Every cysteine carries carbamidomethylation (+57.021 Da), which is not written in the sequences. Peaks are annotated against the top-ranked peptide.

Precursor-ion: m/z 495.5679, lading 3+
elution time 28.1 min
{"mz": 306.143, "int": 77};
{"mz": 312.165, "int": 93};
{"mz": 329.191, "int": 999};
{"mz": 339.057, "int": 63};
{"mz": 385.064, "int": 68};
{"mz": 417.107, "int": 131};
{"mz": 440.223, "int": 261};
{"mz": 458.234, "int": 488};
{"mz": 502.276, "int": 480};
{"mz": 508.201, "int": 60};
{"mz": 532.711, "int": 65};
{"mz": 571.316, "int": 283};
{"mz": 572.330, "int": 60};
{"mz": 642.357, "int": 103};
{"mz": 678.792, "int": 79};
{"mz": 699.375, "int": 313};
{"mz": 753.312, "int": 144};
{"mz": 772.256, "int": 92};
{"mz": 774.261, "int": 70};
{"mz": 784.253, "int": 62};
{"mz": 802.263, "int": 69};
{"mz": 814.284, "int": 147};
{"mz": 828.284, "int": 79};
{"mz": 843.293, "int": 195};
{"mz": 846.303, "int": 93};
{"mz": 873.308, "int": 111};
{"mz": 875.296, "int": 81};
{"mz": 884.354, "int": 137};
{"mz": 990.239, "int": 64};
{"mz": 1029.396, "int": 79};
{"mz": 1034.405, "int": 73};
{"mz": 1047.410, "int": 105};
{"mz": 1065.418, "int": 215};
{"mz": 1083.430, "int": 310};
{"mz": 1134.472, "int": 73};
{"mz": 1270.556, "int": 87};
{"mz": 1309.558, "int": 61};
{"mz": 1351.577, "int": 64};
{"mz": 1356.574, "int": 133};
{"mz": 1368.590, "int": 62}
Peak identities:
y4	502.276
y12	1270.556
b8	753.312
b9	884.354
Suggested sequence: TLGGHGDDMVPMVR
Estimated probability: 0.70
Close rivals: something unlisted (confidence 0.30)

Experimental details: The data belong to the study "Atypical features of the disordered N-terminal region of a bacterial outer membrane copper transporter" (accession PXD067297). The analysed material came from Caulobacter vibrioides NA1000. Sample conditions: strain: NA1000; medium: PYE. Proteolytic enzyme: trypsin. The measurements were made on timsTOF Pro.